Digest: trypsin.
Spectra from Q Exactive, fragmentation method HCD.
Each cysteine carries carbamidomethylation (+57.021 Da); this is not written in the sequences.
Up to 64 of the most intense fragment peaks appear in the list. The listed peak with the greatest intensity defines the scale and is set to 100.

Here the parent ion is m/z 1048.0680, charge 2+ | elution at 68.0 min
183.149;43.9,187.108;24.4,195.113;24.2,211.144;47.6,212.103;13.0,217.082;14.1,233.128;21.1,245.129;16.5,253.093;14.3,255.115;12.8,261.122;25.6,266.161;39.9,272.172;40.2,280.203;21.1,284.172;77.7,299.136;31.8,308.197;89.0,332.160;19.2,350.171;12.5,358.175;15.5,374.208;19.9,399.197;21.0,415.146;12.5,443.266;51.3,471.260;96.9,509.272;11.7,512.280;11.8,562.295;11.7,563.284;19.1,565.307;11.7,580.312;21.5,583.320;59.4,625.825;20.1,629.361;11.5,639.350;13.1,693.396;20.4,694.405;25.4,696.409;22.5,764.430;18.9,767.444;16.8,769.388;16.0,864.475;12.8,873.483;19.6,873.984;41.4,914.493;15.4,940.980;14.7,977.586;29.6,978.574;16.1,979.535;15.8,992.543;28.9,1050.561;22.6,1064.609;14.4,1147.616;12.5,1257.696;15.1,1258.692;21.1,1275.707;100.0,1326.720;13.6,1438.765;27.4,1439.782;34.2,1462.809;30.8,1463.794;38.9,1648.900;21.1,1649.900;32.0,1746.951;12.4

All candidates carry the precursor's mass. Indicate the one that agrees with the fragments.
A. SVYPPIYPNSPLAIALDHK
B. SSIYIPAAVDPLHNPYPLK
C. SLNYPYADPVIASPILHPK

Answer: A, SVYPPIYPNSPLAIALDHK. Matching the b and y ions to the spectrum gives 14 for A, 0 for B and 0 for C.

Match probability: 0.99
Peak assignments:
b2	187.108
y2-18	266.161
y2	284.172
PNS internal	299.136
PPI internal	308.197
b3-18	332.160
b3	350.171
YPP internal	358.175
PIY internal	374.208
y3	399.197
YPPI internal	471.260
PNSPL internal	509.272
y4	512.280
y5-18	565.307
PNSPLA internal	580.312
y5	583.320
y12-18^2+	629.361
b6-18	639.350
y6	696.409
y7	767.444
y16-18^2+	864.475
y16^2+	873.483
y9	977.586
y10	1064.609
y12-18	1257.696
y12-17	1258.692
y12	1275.707
y13	1438.765
y15	1648.900
y15 M+1	1649.900